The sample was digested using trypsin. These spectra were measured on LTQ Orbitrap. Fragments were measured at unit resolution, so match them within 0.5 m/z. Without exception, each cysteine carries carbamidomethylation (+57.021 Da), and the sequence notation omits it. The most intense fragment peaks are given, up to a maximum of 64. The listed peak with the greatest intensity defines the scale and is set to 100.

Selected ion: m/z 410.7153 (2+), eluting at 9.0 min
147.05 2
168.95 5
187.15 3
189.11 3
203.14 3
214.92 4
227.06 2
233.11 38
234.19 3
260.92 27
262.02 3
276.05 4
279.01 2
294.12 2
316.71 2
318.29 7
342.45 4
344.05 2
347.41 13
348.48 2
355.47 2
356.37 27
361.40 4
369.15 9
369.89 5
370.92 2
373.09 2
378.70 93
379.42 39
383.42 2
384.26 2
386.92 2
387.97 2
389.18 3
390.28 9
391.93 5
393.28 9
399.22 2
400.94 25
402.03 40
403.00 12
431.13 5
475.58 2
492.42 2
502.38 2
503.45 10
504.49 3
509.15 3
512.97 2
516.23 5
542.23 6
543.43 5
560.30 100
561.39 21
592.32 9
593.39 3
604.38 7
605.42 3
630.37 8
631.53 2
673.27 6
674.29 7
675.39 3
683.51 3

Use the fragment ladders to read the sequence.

Precursor at m/z 410.7153 and 2+, hence neutral mass 819.416 Da.

In the y series, reading runs from the C-terminus and begins at water plus a proton (19.018):
y1 147.05: +128.03 = K/Q
y2 276.05: +129.00 = E
y3 390.28: +114.23 = N
y4 503.45: +113.17 = L/I
y5 560.30: +56.85 = G
Intact peptide (MH+) less the final y ion: 260.12 = a gap that fits E + M, or F + L/I, or L/I + M(+15.99), or P + Y (order open)

From a start of one proton (1.007), the b ions read from the N-terminal end:
b2 260.92: +259.91 = a gap that fits E + M, or F + L/I, or L/I + M(+15.99), or P + Y (order open)
b3 318.29: +57.37 = G
b4 431.13: +112.84 = L/I
b6 674.29: +243.16 = a gap that fits D + K/Q, or E + N, or G + W, or R + S (order open)
From the final b ion to the whole peptide (MH+ minus water): 128.12 = K/Q

Combined: [259.91 Da]GLNE(K/Q). These steps give only the mass of each gap. L = Leu or Ile.

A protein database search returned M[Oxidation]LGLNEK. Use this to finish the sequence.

Gap 259.91 -> M[Oxidation]L (260.119)
The whole peptide comes to 819.416 Da, against 819.416 measured.

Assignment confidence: confident
Ions assigned: 147.05 y1+; 276.05 y2+; 390.28 y3+; 503.45 y4+; 560.30 y5+; 260.92 b2+; 318.29 b3+; 431.13 b4+; 674.29 b6+; 233.11 a2+; 402.03 prec-H2O++; 504.49 y4+ isotope; 561.39 y5+ isotope; 675.39 b6+ isotope